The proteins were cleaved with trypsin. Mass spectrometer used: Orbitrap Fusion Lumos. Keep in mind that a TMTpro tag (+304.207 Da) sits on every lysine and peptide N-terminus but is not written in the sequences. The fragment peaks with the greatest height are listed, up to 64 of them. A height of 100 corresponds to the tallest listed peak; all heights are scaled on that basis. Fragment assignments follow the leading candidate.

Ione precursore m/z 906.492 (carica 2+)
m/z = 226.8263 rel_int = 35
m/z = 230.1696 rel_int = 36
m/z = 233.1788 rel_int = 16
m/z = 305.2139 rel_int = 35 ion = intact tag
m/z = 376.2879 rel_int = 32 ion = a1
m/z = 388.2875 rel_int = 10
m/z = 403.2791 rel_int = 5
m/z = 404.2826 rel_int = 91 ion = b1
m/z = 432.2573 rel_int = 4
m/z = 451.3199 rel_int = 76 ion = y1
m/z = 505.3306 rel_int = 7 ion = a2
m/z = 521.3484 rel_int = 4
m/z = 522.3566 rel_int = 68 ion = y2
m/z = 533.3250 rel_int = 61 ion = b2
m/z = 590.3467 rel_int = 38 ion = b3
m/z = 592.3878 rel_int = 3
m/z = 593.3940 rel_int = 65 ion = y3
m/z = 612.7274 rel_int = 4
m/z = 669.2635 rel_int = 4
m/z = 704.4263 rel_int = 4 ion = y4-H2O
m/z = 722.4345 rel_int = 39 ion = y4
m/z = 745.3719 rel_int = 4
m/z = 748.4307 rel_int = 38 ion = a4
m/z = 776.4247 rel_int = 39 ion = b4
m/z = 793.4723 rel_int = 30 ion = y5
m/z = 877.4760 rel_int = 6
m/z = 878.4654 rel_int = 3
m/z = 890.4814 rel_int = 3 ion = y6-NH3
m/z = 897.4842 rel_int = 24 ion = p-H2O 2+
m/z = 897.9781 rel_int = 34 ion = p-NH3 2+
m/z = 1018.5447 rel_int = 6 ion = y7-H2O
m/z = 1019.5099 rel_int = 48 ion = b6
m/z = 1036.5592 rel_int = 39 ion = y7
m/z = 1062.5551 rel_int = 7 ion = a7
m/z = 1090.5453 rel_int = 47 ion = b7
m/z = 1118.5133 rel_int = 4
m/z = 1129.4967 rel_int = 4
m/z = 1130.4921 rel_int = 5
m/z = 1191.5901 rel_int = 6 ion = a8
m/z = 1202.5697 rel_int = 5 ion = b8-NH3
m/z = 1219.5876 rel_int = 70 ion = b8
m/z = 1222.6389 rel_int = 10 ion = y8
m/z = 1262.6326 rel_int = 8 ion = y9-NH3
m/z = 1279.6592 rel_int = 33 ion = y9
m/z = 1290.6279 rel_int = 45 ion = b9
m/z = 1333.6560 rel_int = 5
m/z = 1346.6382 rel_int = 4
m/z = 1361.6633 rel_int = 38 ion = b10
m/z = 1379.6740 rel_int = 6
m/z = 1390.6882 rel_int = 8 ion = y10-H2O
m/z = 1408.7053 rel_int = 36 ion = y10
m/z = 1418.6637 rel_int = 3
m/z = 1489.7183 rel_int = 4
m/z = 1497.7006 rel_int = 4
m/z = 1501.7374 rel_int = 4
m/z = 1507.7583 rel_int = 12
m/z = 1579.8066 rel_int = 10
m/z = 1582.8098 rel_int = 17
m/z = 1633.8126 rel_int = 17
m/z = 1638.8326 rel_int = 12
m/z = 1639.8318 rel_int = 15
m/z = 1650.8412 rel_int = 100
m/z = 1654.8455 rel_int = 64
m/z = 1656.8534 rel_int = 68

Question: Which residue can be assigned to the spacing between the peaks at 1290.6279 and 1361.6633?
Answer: The two peaks differ by 71.0354; this matches alanine (A), residue mass 71.0371.

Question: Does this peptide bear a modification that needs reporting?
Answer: Negative.

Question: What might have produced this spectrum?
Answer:
* VEGWENAEAAK	firm, 99%

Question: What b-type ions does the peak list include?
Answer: b1, b2, b3, b4, b6, b7, b8, b9 and b10.

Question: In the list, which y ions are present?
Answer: y1, y2, y3, y4, y5, y7, y8, y9 and y10.